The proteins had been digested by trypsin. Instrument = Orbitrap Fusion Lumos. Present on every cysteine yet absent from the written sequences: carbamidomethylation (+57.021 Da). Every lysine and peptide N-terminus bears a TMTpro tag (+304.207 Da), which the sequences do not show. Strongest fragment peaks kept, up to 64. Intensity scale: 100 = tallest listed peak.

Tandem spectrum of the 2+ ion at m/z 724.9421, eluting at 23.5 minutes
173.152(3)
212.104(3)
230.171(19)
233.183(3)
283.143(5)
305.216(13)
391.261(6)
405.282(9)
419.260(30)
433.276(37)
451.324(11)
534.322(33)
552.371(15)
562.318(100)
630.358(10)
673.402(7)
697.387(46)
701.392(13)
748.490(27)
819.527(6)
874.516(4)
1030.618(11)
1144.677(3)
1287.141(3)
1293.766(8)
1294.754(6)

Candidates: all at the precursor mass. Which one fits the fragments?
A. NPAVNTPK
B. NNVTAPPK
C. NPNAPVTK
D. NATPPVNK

Option C.

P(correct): 99%
Peaks accounted for: [(451.324, "y1 +K"), (552.371, "y2 +T"), (748.490, "y4 +PV"), (819.527, "y5 +A"), (1030.618, "y7 +PN"), (419.260, "b1 +N"), (630.358, "b3 +PN"), (701.392, "b4 +A"), (391.261, "a1"), (673.402, "a4"), (283.143, "int. PNA"), (305.216, "tag ion")]